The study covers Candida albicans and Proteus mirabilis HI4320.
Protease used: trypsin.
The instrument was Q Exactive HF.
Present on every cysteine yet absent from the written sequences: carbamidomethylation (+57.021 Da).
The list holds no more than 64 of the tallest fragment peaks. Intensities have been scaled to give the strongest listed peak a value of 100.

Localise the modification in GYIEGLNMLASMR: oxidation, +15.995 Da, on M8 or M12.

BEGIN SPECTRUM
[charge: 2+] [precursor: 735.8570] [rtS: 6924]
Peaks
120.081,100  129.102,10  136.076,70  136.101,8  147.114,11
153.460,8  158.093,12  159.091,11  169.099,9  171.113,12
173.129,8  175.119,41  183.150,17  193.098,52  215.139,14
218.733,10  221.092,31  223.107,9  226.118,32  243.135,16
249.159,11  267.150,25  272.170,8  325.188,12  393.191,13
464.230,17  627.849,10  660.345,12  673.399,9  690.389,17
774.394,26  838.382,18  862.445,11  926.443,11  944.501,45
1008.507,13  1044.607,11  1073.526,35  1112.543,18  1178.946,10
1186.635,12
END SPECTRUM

It is on M8, making the peptide GYIEGLNM[Oxidation]LASMR. The ion evidence from y3 at 393.191 and y4 at 464.230 matches a modified M8 and not a modification on M12.

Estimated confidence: 99%
Fragment ions: imm(Y) = 136.076 | a2 = 193.098 | y9-CH4SO = 944.501 | y1 = 175.119 | b2 = 221.092 | y7-CH4SO = 774.394 | y7 = 838.382 | y4 = 464.230 | y3 = 393.191 | y9 = 1008.507 | y6-CH4SO = 660.345 | y1-NH3 = 158.093